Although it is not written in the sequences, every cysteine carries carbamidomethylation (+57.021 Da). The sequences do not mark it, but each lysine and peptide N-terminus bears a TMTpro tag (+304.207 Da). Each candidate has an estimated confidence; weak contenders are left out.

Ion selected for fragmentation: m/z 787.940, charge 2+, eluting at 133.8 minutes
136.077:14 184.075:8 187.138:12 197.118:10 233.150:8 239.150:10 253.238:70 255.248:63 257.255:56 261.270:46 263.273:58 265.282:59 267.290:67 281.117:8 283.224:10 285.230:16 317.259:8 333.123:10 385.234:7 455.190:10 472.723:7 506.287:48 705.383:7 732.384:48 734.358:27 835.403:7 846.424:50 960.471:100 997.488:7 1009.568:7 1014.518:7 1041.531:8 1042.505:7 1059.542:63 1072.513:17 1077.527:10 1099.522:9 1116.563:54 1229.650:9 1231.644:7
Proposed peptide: SNPENNVGLITL 99%
Calculated monoisotopic mass: 1573.8636 Da
Explained intensity: 40%
Order not shown by the fragments: S1-N2, P3-E4, T11-L12
Ion assignments: 233.150 y2; 455.190 internal NPEN; 506.287 b2; 732.384 b4; 846.424 b5; 960.471 b6; 1041.531 b7-H2O; 1042.505 b7-NH3; 1059.542 b7; 1099.522 b8-NH3; 1116.563 b8; 1229.650 b9

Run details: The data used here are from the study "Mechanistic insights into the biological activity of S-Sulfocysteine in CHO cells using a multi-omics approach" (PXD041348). Sample organism: Cricetulus griseus. Recorded for this sample: run type: fraction series; strain: CHO-K1 GS; material: cells; extract: tryptic peptides, high pH reversed-phase fraction; fraction: fraction 2. The digestion used trypsin. The instrument in this experiment was timsTOF Pro.